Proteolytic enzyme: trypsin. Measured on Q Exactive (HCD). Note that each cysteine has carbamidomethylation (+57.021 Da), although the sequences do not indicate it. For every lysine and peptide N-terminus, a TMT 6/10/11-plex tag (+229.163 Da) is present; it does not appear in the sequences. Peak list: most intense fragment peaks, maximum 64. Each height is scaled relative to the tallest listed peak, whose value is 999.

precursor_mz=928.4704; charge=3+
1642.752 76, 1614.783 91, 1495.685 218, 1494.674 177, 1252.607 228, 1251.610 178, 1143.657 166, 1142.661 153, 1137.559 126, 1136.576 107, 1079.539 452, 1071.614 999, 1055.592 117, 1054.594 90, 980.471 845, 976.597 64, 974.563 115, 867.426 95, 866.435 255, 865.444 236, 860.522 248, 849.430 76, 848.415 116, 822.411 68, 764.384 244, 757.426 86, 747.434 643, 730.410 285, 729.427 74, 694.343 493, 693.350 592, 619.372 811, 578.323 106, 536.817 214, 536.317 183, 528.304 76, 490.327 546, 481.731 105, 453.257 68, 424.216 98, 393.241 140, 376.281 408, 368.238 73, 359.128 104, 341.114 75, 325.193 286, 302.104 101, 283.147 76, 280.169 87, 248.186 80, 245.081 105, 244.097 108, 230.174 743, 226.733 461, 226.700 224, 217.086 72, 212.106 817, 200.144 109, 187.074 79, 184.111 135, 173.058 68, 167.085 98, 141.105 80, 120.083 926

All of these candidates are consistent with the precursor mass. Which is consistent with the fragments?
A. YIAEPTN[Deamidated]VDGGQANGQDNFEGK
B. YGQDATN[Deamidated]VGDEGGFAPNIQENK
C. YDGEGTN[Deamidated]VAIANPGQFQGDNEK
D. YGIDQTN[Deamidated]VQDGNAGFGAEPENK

YGQDATN[Deamidated]VGDEGGFAPNIQENK, labeled B.

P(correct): 0.95
Fragment matches: 120.083 (immonium F), 173.058 (internal GD), 184.111 (internal PN-CO), 187.074 (internal DA), 212.106 (internal PN), 217.086 (internal TN[Deamidated]), 230.174 (tag ion), 244.097 (internal QD), 245.081 (internal DE), 283.147 (internal APN), 302.104 (internal GDE), 325.193 (internal PNI), 359.128 (internal GDEG), 376.281 (y1), 393.241 (b1), 453.257 (internal PNIQ), 490.327 (y2), 536.317 (y7++), 536.817 (y7++ 13C), 578.323 (b3), 619.372 (y3), 693.350 (b4), 694.343 (b4 13C), 729.427 (y4-H2O), 730.410 (y4-NH3), 747.434 (y4), 764.384 (b5), 848.415 (b6-NH3), 849.430 (b6-NH3 13C), 860.522 (y5), 865.444 (b6), 866.435 (b6 13C), 867.426 (b6 13C2), 974.563 (y6), 980.471 (b7), 1054.594 (y7-NH3), 1055.592 (y7-NH3 13C), 1071.614 (y7), 1079.539 (b8), 1136.576 (b9), 1142.661 (y8), 1143.657 (y8 13C), 1251.610 (b10), 1252.607 (b10 13C), 1494.674 (b13), 1495.685 (b13 13C)